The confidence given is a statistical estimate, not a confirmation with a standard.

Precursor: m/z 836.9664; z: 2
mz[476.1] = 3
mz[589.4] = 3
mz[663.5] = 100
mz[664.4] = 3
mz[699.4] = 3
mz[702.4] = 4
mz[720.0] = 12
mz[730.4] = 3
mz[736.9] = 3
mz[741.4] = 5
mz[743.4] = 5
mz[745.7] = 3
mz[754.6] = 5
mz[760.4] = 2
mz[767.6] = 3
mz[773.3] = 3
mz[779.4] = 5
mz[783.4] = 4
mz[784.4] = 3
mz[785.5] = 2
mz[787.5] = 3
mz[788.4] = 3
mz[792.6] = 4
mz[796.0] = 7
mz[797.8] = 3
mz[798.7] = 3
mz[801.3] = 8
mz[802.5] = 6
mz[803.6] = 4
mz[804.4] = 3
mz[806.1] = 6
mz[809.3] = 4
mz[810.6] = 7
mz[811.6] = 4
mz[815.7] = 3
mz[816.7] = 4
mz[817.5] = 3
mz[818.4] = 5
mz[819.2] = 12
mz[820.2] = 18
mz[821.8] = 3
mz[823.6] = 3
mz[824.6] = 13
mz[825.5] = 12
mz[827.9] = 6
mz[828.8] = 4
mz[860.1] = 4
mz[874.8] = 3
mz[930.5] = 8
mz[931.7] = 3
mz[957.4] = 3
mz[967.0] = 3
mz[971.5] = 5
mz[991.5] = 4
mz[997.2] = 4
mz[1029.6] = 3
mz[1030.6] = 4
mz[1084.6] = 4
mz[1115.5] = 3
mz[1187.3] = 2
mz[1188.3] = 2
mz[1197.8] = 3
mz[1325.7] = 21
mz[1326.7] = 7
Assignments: [(589.4, "y5"), (663.5, "y12 2+"), (702.4, "y6"), (720.0, "y13 2+"), (743.4, "b7"), (783.4, "y7-H2O"), (801.3, "y7 or y14 2+"), (930.5, "y8"), (931.7, "y8 isotope"), (971.5, "b9"), (1029.6, "y9"), (1084.6, "b10"), (1197.8, "b11"), (1325.7, "y12"), (1326.7, "y12 isotope")]
First choice: AYIPQAVEVLLDSVR
Est. probability: 99%
Mods: none | Molecular formula: C76H125N19O23 | Theoretical neutral mass: 1671.9196 Da | Precursor mass error: -0.8 ppm | Explained intensity: 46% | Backbone bonds with an ion: 7 of 14 | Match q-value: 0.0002 | Residues the ladder does not order: A1-Y2, P4-A6, E8-V9, D12-R15

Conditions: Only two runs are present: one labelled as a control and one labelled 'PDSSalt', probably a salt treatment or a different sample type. The digestion used trypsin. Fragmentation = CID. Fragment masses are of low resolution, good to about 0.5 m/z.